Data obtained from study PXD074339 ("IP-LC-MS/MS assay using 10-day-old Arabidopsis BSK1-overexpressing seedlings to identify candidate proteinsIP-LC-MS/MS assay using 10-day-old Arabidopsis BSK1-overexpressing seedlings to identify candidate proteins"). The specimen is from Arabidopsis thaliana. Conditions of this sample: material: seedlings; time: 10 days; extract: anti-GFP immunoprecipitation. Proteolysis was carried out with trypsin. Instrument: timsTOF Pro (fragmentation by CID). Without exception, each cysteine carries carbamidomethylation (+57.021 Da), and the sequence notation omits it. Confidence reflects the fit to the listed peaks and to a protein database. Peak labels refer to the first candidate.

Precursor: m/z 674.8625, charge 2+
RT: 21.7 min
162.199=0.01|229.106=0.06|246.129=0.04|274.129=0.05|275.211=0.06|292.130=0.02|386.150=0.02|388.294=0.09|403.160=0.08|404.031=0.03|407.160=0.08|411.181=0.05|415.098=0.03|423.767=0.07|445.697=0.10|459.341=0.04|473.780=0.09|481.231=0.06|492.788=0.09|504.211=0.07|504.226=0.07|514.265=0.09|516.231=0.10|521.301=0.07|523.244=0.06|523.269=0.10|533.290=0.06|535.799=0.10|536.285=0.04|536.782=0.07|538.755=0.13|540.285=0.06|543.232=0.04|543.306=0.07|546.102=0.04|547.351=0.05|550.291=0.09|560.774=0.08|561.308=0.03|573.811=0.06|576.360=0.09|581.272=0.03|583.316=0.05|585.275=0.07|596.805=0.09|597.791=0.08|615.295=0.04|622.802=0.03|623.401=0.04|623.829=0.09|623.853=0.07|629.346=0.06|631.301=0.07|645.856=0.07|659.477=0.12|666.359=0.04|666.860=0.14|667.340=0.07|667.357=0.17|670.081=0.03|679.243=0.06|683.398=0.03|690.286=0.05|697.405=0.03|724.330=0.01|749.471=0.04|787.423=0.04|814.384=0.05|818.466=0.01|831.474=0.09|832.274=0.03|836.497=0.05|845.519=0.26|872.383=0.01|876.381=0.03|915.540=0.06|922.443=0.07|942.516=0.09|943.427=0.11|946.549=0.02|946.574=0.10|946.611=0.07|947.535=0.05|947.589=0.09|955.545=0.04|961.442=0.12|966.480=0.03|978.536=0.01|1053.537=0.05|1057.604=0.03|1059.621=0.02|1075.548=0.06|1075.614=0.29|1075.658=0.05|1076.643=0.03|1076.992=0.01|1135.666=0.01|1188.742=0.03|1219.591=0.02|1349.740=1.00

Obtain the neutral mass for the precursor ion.
Neutral mass: 1347.710 Da; formula: (m/z − 1.00728) × 2.

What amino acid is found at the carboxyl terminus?
Lysine, symbol K.

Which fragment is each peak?
- y2, 275.211
- y3, 388.294
- y4, 459.341
- y8, 845.519
- y9, 946.549
- y9++, 473.780
- y10, 1075.614
- b2, 274.129
- b3, 403.160
- b4, 504.211
- b6, 690.286
- b9, 961.442
- y10-H2O, 1057.604
- b5-H2O, 543.232
- b8-H2O, 872.383
- b9-H2O, 943.427
- a2, 246.129
- p-NH3++, 666.359

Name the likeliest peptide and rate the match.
{"CLETGETVAIKK": "99%"}

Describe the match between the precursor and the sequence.
The calculated value is m/z 674.8607, and the resulting error is +2.7 ppm.

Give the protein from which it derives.
Shaggy-related protein kinase epsilon (ASK5, Q8VZD5), residues 93 to 104; number of other genes with the same peptide: 11.

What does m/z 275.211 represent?
m/z 275.211, ion y2, the last 2 residues (KK), charge 1+.